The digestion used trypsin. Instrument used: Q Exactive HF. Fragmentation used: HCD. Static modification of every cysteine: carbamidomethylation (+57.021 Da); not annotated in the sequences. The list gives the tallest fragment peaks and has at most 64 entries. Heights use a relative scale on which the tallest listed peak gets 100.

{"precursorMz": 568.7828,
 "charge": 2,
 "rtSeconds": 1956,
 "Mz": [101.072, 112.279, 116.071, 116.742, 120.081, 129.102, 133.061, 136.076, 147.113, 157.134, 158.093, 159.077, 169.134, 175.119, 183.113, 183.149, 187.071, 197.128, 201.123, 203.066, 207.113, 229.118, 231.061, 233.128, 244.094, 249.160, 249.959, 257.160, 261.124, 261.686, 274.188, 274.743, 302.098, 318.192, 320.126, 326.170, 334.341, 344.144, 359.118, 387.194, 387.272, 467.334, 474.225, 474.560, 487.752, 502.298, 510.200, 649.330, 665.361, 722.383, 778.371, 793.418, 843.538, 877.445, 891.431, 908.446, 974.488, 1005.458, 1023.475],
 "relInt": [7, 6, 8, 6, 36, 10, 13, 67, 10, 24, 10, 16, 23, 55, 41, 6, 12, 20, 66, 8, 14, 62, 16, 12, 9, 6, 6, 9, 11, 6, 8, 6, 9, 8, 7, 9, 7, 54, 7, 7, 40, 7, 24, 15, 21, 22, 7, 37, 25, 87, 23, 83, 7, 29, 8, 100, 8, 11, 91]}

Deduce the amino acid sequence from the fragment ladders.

With m/z 568.7828 and charge 2+, the precursor has a neutral mass of 1135.551 Da.

y fragments, read from the C-terminus, starting with one water and one proton (19.018):
y1 175.119: +156.101 = R
y2 274.188: +99.069 = V
y3 387.272: +113.084 = L/I
y4 502.298: +115.026 = D
y5 665.361: +163.063 = Y
y6 722.383: +57.022 = G
y7 793.418: +71.035 = A
y8 908.446: +115.028 = D
y9 1023.475: +115.029 = D
Interval from the last y ion to the full peptide (MH+): 113.08 = L/I

From a start of one proton (1.007), the b ions read from the N-terminal end:
b2 229.118: +228.111 = maybe D + L/I, or E + V, or M + P; order not shown
b3 344.144: +115.026 = D

The assignment is LDDAGYDLVR, and calculation gives its mass as 1135.551 Da. Telling L from I takes more than these masses.

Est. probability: 99%
Assignments:
ion	m/z
imm(Y)	136.076
y1-NH3	158.093
DA-CO internal	159.077
y1	175.119
DA internal	187.071
a2	201.123
DD-CO internal	203.066
b2	229.118
DD internal	231.061
DAG internal	244.094
y2-NH3	257.160
y2	274.188
DDA internal	302.098
b3	344.144
DDAG internal	359.118
y3	387.272
y4	502.298
y5	665.361
y6	722.383
y7	793.418
y8	908.446
y9-H2O	1005.458
y9	1023.475